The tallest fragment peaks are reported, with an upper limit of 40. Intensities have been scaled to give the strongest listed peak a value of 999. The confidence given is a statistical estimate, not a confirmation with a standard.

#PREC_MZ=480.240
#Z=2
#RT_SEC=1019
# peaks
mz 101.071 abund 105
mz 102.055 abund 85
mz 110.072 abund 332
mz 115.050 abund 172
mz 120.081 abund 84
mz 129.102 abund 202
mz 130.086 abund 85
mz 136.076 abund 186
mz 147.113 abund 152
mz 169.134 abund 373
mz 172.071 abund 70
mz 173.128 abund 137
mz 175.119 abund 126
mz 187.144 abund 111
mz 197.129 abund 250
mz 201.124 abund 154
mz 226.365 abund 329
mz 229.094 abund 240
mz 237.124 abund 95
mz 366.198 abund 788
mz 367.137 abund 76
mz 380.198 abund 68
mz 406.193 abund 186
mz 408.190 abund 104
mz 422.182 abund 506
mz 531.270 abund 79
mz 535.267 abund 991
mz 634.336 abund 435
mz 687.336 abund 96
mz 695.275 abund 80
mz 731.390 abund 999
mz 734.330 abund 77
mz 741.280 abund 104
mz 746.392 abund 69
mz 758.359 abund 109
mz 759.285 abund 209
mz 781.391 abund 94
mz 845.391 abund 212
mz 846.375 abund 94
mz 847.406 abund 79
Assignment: GGNPVISC[Carbamidomethyl]R
P(correct): 99%
Other contenders: none found
Mods: carbamidomethylation on C8
Calculated mass: 958.4654 Da
Share of listed intensity explained: 61%
Backbone bonds with an ion: 6 of 8
Source protein: SH2 domain-containing protein 3A (SH2D3A, Q9BRG2)
Residues: 44-52
Taxon: Homo sapiens
Order not shown by the fragments: S7-C8
Peak labels: {"731.390": "y(6)", "535.267": "y(4)", "366.198": "y(6)++", "422.182": "y(3)", "634.336": "y(5)", "169.134": "internal PV-CO", "197.129": "internal PV", "229.094": "b(3)", "115.050": "b(2)", "201.124": "internal IS", "173.128": "internal IS-CO", "175.119": "y(1)", "408.190": "b(5)-NH3", "172.071": "internal GN"}

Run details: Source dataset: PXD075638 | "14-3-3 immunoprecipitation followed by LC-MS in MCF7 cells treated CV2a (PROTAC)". Species: Homo sapiens. Recorded for this sample: strain: MCF7; material: cells; extract: pan-14-3-3 immunoprecipitation. Enzyme used for proteolysis: trypsin. The spectra come from Orbitrap Exploris 480, and fragmentation was by HCD.